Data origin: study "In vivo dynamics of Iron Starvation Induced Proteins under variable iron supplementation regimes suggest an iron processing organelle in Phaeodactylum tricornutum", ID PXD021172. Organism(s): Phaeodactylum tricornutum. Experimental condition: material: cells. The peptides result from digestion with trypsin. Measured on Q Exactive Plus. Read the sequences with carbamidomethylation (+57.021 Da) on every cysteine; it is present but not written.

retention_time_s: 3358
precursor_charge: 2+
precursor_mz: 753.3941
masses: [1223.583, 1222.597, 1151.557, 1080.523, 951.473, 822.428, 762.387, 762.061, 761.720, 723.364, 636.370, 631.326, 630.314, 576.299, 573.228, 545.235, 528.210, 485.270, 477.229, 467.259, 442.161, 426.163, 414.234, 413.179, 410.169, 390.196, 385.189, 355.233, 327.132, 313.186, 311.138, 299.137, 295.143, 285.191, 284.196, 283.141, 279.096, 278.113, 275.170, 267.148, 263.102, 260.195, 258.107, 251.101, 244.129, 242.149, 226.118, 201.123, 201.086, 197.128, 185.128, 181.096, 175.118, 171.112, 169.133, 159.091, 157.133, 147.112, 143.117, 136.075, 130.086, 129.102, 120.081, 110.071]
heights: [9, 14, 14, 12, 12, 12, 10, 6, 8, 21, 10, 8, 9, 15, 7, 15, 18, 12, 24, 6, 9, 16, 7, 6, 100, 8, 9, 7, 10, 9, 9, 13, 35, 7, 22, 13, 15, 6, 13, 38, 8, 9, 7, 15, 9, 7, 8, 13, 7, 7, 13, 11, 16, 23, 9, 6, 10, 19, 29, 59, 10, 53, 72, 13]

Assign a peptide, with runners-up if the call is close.
GIIAAEEVFVSDGAK (prob. 99%)

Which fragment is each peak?
y1: 147.112
y3: 275.170
y4: 390.196
y5: 477.229
y6: 576.299
y7: 723.364
y8: 822.428
y9: 951.473
y10: 1080.523
y11: 1151.557
y12: 1222.597
b2: 171.112
b3: 284.196
b4: 355.233
y1-H2O: 129.102
y1-NH3: 130.086
y2-NH3: 201.123
a2: 143.117
F immonium: 120.081